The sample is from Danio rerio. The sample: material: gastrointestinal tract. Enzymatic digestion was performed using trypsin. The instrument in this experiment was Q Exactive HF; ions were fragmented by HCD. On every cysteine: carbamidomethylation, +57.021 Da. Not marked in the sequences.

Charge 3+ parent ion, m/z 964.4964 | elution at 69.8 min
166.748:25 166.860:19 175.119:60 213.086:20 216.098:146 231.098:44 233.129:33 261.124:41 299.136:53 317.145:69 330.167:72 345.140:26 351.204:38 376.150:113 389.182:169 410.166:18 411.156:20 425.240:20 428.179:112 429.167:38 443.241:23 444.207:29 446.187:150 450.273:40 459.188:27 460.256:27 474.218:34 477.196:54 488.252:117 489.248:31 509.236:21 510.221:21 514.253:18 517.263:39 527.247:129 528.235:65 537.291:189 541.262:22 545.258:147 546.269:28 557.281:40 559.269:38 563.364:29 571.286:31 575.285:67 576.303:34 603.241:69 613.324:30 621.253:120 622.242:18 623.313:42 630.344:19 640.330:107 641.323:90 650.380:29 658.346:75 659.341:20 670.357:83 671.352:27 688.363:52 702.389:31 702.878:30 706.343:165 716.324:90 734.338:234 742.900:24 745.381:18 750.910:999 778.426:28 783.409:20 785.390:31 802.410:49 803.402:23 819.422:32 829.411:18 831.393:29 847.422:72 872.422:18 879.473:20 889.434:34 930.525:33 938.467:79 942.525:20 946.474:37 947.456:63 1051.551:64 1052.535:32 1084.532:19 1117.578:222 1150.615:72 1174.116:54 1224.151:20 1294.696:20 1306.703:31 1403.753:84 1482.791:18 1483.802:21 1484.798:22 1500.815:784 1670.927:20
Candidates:
1) TNTEVLPYDTSGIPPGVVICQLPQHR, secure
Modified residues: only the fixed ones
Chemical formula: C127H203N35O40S
Monoisotopic mass: 2890.4647 Da
Bond coverage: 17 of 25
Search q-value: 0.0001
Taxon: Danio rerio
Fragment matches: 175.119 (y1+) | 213.086 (internal TE-H2O) | 216.098 (b2+) | 231.098 (internal TE) | 233.129 (internal PY-CO) | 261.124 (internal PY) | 299.136 (b3-H2O+) | 317.145 (b3+) | 330.167 (internal TEV) | 345.140 (internal NTE) | 351.204 (internal PPGV) | 376.150 (internal PYD) | 428.179 (b4-H2O+) | 429.167 (b4-NH3+) | 444.207 (internal NTEV) | 446.187 (b4+) | 450.273 (internal PPGVV) | 477.196 (internal PYDT) | 517.263 (a5+) | 527.247 (b5-H2O+) | 528.235 (b5-NH3+) | 537.291 (y4+) | 545.258 (b5+) | 621.253 (internal PYDTSG) | 630.344 (a6+) | 640.330 (b6-H2O+) | 641.323 (b6-NH3+) | 650.380 (y5+) | 658.346 (b6+) | 702.389 (y12++) | 750.910 (y13++) | 778.426 (y6+) | 879.473 (y16++) | 938.467 (y7+) | 1051.551 (y8+) | 1117.578 (y20++) | 1150.615 (y9+) | 1174.116 (y21++) | 1306.703 (y11+) | 1403.753 (y12+) | 1483.802 (y13-NH3+) | 1484.798 (y13-NH3+ isotope) | 1500.815 (y13+) | 1670.927 (y15+)